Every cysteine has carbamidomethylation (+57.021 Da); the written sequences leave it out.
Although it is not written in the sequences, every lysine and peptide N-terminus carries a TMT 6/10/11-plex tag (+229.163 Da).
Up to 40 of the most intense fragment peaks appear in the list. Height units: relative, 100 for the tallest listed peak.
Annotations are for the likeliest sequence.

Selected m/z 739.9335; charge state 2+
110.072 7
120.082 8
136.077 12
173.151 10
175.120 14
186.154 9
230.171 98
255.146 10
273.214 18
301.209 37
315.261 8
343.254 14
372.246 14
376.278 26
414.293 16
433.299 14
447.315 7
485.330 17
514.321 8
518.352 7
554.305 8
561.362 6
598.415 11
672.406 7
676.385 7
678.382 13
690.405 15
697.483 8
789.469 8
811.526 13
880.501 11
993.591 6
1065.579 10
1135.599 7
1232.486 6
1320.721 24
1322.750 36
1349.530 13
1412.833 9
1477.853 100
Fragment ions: y1 (376.28); y2 (433.30); y4 (676.39); y5 (789.47); y7 (1065.58); b1 (301.21); b2 (414.29); b3 (561.36); b4 (690.41); a1 (273.21); immonium F (120.08); cleaved tag (230.17)
Best candidate: AIFELNEGK [confident, 99%]
PTMs: only the fixed ones | Theoretical neutral mass: 1477.8546 Da | Precursor mass error: -1.5 ppm | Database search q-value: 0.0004 | Taxon: Cupriavidus necator | Residues whose order the peaks leave open: N6-E7

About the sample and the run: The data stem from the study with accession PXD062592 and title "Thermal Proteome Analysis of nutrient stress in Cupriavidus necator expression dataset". The specimen is from Cupriavidus necator H16. The sample: strain: H16; material: cells. Proteolysis was carried out with trypsin. The data come from Q Exactive. Note that fragments of known charge are reported as if singly charged.